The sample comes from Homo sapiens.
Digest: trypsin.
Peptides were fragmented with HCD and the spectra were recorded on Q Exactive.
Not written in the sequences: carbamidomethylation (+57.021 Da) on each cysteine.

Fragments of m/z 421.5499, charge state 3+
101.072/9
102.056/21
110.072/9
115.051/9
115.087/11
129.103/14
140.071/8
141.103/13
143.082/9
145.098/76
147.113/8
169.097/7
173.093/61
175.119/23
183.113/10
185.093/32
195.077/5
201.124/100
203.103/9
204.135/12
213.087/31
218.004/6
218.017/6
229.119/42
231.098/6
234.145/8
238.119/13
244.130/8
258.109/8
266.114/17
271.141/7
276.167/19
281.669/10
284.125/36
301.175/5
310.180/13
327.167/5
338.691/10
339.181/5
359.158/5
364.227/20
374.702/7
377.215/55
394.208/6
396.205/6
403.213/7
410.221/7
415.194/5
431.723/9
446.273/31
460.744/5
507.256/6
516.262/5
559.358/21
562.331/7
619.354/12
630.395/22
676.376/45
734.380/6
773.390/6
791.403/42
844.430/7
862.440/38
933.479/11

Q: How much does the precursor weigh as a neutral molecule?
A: 1261.628 Da, the result of (m/z minus 1.00728) times 3.

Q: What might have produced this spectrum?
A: VETAADGK[GG]TTR
Match confidence: 0.99

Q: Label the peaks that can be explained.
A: 175.119 = y1 +R, 276.167 = y2 +T, 377.215 = y3 +T, 619.354 = y4 +K[GG], 310.180 = y4++, 676.376 = y5 +G, 338.691 = y5++, 791.403 = y6 +D, 396.205 = y6++, 862.440 = y7 +A, 431.723 = y7++, 933.479 = y8 +A, 229.119 = b2 +VE, 301.175 = y4-H2O++, 773.390 = y6-H2O, 844.430 = y7-H2O, 201.124 = a2, 115.087 = internal AA-CO, 143.082 = internal AA, 145.098 = internal TA-CO, 173.093 = internal TA, 185.093 = internal TT-H2O, 203.103 = internal TT, 213.087 = internal ET-H2O, 231.098 = internal ET, 244.130 = internal TAA, 258.109 = internal AAD, 359.158 = internal TAAD, 415.194 = internal DGK[GG], 102.056 = imm. E

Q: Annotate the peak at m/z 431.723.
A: Ion y7++ is the peak at m/z 431.723: the last 7 residues (ADGKTTR), charge 2+.

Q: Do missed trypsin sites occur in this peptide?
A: It has none.

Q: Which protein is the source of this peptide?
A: General transcription factor IIE subunit 1 (GTF2E1, P29083), residues 78 to 88.